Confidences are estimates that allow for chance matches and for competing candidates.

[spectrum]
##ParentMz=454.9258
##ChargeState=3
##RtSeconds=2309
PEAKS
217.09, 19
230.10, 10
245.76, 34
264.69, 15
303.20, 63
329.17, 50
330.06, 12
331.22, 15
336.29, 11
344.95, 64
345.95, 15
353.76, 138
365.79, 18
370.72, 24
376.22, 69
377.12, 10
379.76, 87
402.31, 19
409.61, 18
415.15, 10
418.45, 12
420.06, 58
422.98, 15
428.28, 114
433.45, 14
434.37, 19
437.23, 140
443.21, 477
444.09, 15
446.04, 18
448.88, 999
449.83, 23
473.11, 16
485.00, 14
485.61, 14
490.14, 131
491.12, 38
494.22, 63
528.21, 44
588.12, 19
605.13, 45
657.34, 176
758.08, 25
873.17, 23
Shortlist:
1. (tmt)-QGLETDNK(tmt), probability 0.99
Mods: a TMT 6/10/11-plex tag on the N-terminus and a TMT 6/10/11-plex tag on K8
Chemical formula: C52[13C]8H101N13[15N]2O20
Calculated monoisotopic mass: 1361.7556 Da
Precursor error: -0.1 ppm
Share of listed intensity explained: 69%
Backbone bonds with an ion: 5 of 7
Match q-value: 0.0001
From protein: Myosin-10 (Myh10, Q61879)
Species: Mus musculus
Matched peaks:
mz,ion
448.88,parent-H2O^3
657.34,b4
437.23,b6^2
353.76,y4^2
490.14,y2
428.28,b6-H2O^2
379.76,b5^2
376.22,y1
303.20,y3^2
329.17,b4^2
605.13,y3
528.21,b3
491.12,y2+i
245.76,y2^2
758.08,b5
370.72,b5-H2O^2
873.17,b6
377.12,y1+i

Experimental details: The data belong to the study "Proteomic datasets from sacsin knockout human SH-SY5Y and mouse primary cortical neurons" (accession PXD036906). The sample material stems from Mus musculus. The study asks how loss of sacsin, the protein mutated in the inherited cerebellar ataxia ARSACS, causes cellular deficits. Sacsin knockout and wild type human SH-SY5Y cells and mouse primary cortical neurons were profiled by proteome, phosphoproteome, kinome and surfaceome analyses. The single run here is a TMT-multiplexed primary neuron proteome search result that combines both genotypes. The proteins had been digested by trypsin. Precursor fragmentation: CID. Low-resolution MS/MS; allow 0.5 m/z on fragment masses.